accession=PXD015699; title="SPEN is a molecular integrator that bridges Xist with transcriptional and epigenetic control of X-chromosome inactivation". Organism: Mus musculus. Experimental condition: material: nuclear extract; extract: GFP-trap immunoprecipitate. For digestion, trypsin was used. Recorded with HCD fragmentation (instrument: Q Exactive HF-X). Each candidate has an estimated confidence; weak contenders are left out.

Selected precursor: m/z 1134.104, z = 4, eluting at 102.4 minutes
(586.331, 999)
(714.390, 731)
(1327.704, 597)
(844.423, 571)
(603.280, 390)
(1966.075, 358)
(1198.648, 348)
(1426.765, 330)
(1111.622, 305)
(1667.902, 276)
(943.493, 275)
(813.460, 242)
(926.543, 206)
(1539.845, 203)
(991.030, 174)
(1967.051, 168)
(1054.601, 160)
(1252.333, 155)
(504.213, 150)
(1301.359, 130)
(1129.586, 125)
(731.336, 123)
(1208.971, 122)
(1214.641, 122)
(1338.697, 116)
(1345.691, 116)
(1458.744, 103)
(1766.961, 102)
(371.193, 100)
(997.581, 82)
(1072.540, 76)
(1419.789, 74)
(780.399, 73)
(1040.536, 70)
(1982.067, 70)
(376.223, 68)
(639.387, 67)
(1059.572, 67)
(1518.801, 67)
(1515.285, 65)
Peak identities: {"1059.57": "y9+", "1518.80": "y13+", "991.03": "y17++", "1515.29": "y26++", "376.22": "b3+ +YVL", "780.40": "b6+ +EQF", "1458.74": "b24++", "1967.05": "b33++", "1129.59": "precursor-H2O++++"}
Shortlist:
* YVLEQFLQQELLINITEHELVPEHVVMTKEEVTELLAR (confidence 0.60)